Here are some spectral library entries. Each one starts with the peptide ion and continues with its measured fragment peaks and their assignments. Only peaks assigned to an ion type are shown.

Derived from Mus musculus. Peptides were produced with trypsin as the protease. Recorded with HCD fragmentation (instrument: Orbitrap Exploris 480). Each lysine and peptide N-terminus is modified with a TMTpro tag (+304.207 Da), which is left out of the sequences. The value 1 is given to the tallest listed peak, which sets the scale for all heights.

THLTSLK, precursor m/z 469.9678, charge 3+
161.093:0.04 TS-CO internal
171.077:0.05 TS-H2O internal
187.145:0.04 LT-CO internal
189.088:0.03 TS internal
215.140:0.03 LT internal
251.151:0.06 HL internal
263.160:0.06 b2-H2O++
272.165:0.53 b2++
305.215:0.16 whole tag
328.708:0.09 b3++
370.227:0.14 b4-H2O++
378.269:0.05 a1+
379.232:0.13 b4++
406.264:0.63 b1+
413.743:0.08 b5-H2O++
422.748:0.04 b5++
451.322:0.59 y1+
515.329:0.23 a2+
525.313:0.12 b2-H2O+
543.324:1.00 b2+
564.407:0.29 y2+
633.427:0.03 y3-H2O+
651.439:0.40 y3+
656.407:0.06 b3+
734.476:0.05 y4-H2O+
752.487:0.33 y4+
865.569:0.04 y5+
Probability: 0.99

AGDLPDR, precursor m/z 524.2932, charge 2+
157.109:0.05 y1-H2O+
158.093:0.07 y1-NH3+
175.120:1.00 y1+
213.088:0.09 PD internal
273.121:0.05 y2-NH3+
305.215:0.04 whole tag
326.173:0.03 DLP internal
348.258:0.03 a1+
370.174:0.23 y3-NH3+
376.254:0.05 b1+
387.201:0.15 y3+
433.275:0.03 b2+
482.274:0.04 y4-H2O+
483.259:0.07 y4-NH3+
500.285:0.87 y4+
548.303:0.51 b3+
661.387:0.15 b4+
672.333:0.04 y6+
873.470:0.04 b6+
Probability: 0.90

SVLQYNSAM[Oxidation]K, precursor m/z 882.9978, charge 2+
305.215:0.43 whole tag
364.254:0.12 a1+
392.248:0.65 b1+
451.321:0.44 y1+
463.322:0.22 a2+
473.306:0.11 b2-H2O+
491.317:0.48 b2+
534.359:0.32 y2-CH4SO+
598.359:0.09 y2+
604.402:0.52 b3+
692.430:0.23 y4-CH4SO+
732.460:0.59 b4+
756.430:0.10 y4+
806.474:0.18 y5-CH4SO+
851.000:1.00 prec-CH4SO++
867.531:0.16 a5+
874.488:0.09 prec-NH3++
895.524:0.27 b5+
969.536:0.35 y6-CH4SO+
981.575:0.08 a6+
1009.569:0.22 b6+
1033.533:0.08 y6+
1068.600:0.09 a7+
1096.602:0.17 b7+
1097.597:0.23 y7-CH4SO+
1167.639:0.24 b8+
1210.681:0.12 y8-CH4SO+
1250.673:0.11 b9-CH4SO+
Probability: 0.99

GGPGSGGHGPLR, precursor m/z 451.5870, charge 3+
155.083:0.11 GP internal
158.093:0.04 y1-NH3+
167.094:0.07 GH-CO internal
175.120:0.30 y1+
195.089:0.12 GH internal
252.111:0.04 GGH internal
268.167:0.03 GPL internal
290.174:0.24 y5++
305.216:0.06 whole tag
309.132:0.03 GGHG internal
318.685:0.05 y6++
347.196:0.08 y7++
362.238:0.15 b1+
368.232:0.05 y3-NH3+
385.259:0.19 y3+
390.712:0.05 y8++
391.265:0.06 a2+
419.260:0.94 b2+
425.254:0.10 y4-NH3+
442.280:1.00 y4+
445.583:0.05 prec-H2O+++
456.240:0.06 b8++
467.750:0.10 y10++
487.255:0.03 y11-H2O++
496.260:0.04 y11++
545.341:0.05 a4+
573.336:0.26 b4+
579.340:0.19 y5+
632.373:0.05 a5+
636.362:0.15 y6+
660.369:0.06 b5+
693.383:0.32 y7+
717.391:0.11 b6+
746.417:0.04 a7+
762.405:0.04 y8-H2O+
774.412:0.29 b7+
780.416:0.21 y8+
819.426:0.03 y9-H2O+
820.415:0.03 y9-NH3+
837.438:0.36 y9+
934.492:0.15 y10+
991.513:0.12 y11+
Probability: 0.99